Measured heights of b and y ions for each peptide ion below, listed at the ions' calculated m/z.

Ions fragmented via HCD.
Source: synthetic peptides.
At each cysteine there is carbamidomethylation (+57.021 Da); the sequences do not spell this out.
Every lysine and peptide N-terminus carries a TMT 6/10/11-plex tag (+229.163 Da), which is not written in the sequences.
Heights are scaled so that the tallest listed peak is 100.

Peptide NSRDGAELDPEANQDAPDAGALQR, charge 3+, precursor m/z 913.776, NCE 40
175.119 = 18 <y1>
294.177 = 2 <b3 2+>
303.178 = 15 <y2>
344.213 = 5 <b1>
351.690 = 23 <b4 2+>
380.201 = 2 <b5 2+>
414.222 = 1 <y8 2+>
415.720 = 2 <b6 2+>
416.262 = 3 <y3>
431.245 = 2 <b2>
480.241 = 20 <b7 2+>
487.299 = 3 <y4>
536.783 = 6 <b8 2+>
544.320 = 9 <y5>
587.346 = 2 <b3>
594.296 = 100 <b9 2+>
615.357 = 60 <y6>
642.823 = 4 <b10 2+>
702.373 = 9 <b4>
707.344 = 11 <b11 2+>
730.384 = 9 <y7>
742.863 = 2 <b12 2+>
799.884 = 3 <b13 2+>
827.437 = 29 <y8>
830.432 = 2 <b6>
898.474 = 38 <y9>
921.427 = 4 <b15 2+>
959.474 = 11 <b7>
1013.501 = 10 <y10>
1072.558 = 3 <b8>
1141.560 = 3 <y11>
1187.585 = 33 <b9>
1255.603 = 5 <y12>
1326.640 = 6 <y13>
1413.681 = 3 <b11>
1552.735 = 8 <y15>

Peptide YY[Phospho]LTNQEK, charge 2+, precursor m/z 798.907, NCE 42
376.276 = 86 <y1>
393.234 = 100 <b1>
505.318 = 30 <y2>
633.377 = 20 <y3>
636.263 = 61 <b2>
747.420 = 30 <y4>
749.347 = 26 <b3>
848.468 = 20 <y5>
961.552 = 11 <y6>
964.438 = 22 <b5>
1092.496 = 9 <b6>
1204.581 = 6 <y7>

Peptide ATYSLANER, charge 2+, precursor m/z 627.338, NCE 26
175.119 = 100 <y1>
301.207 = 44 <b1>
304.162 = 6 <y2>
402.255 = 18 <b2>
418.204 = 3 <y3>
489.242 = 8 <y4>
565.318 = 20 <b3>
602.326 = 8 <y5>
652.350 = 30 <b4>
689.358 = 18 <y6>
765.434 = 45 <b5>
836.472 = 48 <b6>
852.421 = 25 <y7>
950.514 = 24 <b7>
953.469 = 49 <y8>
1079.557 = 83 <b8>

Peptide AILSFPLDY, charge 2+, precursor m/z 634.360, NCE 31
182.081 = 11 <y1>
297.108 = 15 <y2>
301.207 = 4 <b1>
410.192 = 1 <y3>
414.291 = 9 <b2>
507.245 = 21 <y4>
527.375 = 16 <b3>
614.407 = 54 <b4>
654.313 = 2 <y5>
761.476 = 100 <b5>
858.529 = 5 <b6>
971.613 = 18 <b7>
1086.640 = 12 <b8>

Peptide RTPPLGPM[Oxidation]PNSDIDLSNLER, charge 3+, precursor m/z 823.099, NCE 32
175.119 = 53 <y1>
341.216 = 12 <b4 2+>
386.271 = 18 <b1>
397.758 = 18 <b5 2+>
417.246 = 6 <y3>
426.269 = 29 <b6 2+>
474.795 = 41 <b7 2+>
487.319 = 12 <b2>
531.289 = 6 <y4>
548.313 = 100 <b8 2+>
618.321 = 18 <y5>
653.861 = 18 <b10 2+>
686.839 = 47 <y12 2+>
697.377 = 6 <b11 2+>
731.405 = 88 <y6>
754.890 = 35 <b12 2+>
794.509 = 24 <b5>
811.432 = 12 <b13 2+>
846.432 = 35 <y7>
851.530 = 35 <b6>
868.946 = 29 <b14 2+>
959.516 = 53 <y8>
990.988 = 12 <y18 2+>
1026.025 = 6 <b17 2+>
1074.543 = 18 <y9>
1095.618 = 6 <b8>
1147.088 = 6 <b19 2+>
1161.575 = 24 <y10>
1275.618 = 12 <y11>
1372.670 = 41 <y12>

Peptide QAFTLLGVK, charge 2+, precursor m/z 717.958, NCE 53
358.229 = 100 <b1>
376.276 = 24 <y1>
429.266 = 49 <b2>
475.344 = 4 <y2>
532.366 = 10 <y3>
576.334 = 29 <b3>
645.450 = 5 <y4>
677.382 = 19 <b4>
790.466 = 4 <b5>

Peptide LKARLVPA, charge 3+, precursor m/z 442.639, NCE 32
187.108 = 100 <y2>
286.176 = 2 <y3>
343.254 = 3 <b1>
350.760 = 9 <b2 2+>
386.278 = 7 <b3 2+>
464.329 = 8 <b4 2+>
492.332 = 8 <y7 2+>
520.871 = 6 <b5 2+>
570.405 = 10 <b6 2+>

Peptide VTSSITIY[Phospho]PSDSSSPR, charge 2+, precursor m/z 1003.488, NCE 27
175.119 = 7 <y1>
272.172 = 31 <y2>
329.239 = 48 <b1>
359.204 = 13 <y3>
430.286 = 20 <b2>
446.236 = 9 <y4>
517.318 = 14 <b3>
533.268 = 100 <y5>
604.350 = 23 <b4>
648.295 = 5 <y6>
717.434 = 54 <b5>
818.482 = 22 <b6>
832.380 = 42 <y8>
931.566 = 37 <b7>
1075.409 = 35 <y9>
1174.596 = 32 <b8>
1188.493 = 10 <y10>
1289.541 = 35 <y11>
1402.625 = 7 <y12>
1473.708 = 27 <b11>
1489.657 = 6 <y13>
1576.689 = 6 <y14>
1677.737 = 15 <y15>
1734.804 = 3 <b14>

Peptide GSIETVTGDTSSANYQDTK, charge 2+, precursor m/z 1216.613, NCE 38
287.192 = 14 <b1>
374.224 = 34 <b2>
376.276 = 34 <y1>
477.323 = 100 <y2>
487.308 = 34 <b3>
592.350 = 29 <y3>
616.350 = 68 <b4>
717.398 = 66 <b5>
720.409 = 20 <y4>
816.466 = 37 <b6>
883.472 = 21 <y5>
917.514 = 22 <b7>
974.536 = 5 <b8>
997.515 = 10 <y6>
1068.552 = 8 <y7>
1089.562 = 33 <b9>
1155.584 = 6 <y8>
1190.610 = 8 <b10>
1242.616 = 9 <y9>
1343.664 = 13 <y10>
1515.712 = 6 <y12>
1616.760 = 6 <y13>

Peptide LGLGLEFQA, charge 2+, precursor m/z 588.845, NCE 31
218.114 = 7 <y2>
343.254 = 3 <b1>
365.182 = 3 <y3>
400.276 = 2 <b2>
513.360 = 7 <b3>
570.381 = 23 <b4>
683.465 = 29 <b5>
812.508 = 100 <b6>
959.576 = 19 <b7>

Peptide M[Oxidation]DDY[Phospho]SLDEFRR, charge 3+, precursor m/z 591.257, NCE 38
166.114 = 5 <y2 2+>
175.119 = 45 <y1>
239.648 = 42 <y3 2+>
304.169 = 100 <y4 2+>
331.220 = 3 <y2>
361.683 = 30 <y5 2+>
377.206 = 3 <b1>
418.225 = 13 <y6 2+>
461.741 = 11 <y7 2+>
478.288 = 6 <y3>
492.233 = 4 <b2>
583.255 = 32 <y8 2+>
607.331 = 7 <y4>
640.769 = 16 <y9 2+>
698.282 = 12 <y10 2+>
722.358 = 5 <y5>
799.326 = 1 <b10 2+>
850.289 = 3 <b4>
922.474 = 1 <y7>
937.321 = 5 <b5>
1165.432 = 1 <b7>

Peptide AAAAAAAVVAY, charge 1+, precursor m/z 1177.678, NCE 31
301.207 = 6 <b1>
372.244 = 10 <b2>
443.282 = 19 <b3>
514.319 = 34 <b4>
585.356 = 49 <b5>
656.393 = 65 <b6>
727.430 = 100 <b7>
826.498 = 69 <b8>
925.567 = 30 <b9>
996.604 = 10 <b10>

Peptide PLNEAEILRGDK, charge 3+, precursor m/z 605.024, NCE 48
327.223 = 5 <b1>
352.716 = 3 <y4 2+>
376.276 = 100 <y1>
409.258 = 4 <y5 2+>
440.307 = 31 <b2>
465.800 = 12 <y6 2+>
491.303 = 9 <y2>
548.324 = 39 <y3>
554.350 = 36 <b3>
565.840 = 4 <y8 2+>
683.393 = 48 <b4>
754.430 = 27 <b5>
883.472 = 34 <b6>
996.556 = 4 <b7>
1109.640 = 2 <b8>
1486.843 = 3 <y11>

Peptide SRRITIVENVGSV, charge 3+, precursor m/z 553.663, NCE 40
118.086 = 17 <y1>
205.118 = 21 <y2>
262.140 = 2 <y3>
315.206 = 2 <b3 2+>
422.272 = 2 <b5 2+>
478.814 = 4 <b6 2+>
528.348 = 7 <b7 2+>
592.869 = 43 <b8 2+>
649.891 = 100 <b9 2+>
699.425 = 5 <b10 2+>
727.936 = 14 <b11 2+>
1184.731 = 1 <b8>
1298.774 = 1 <b9>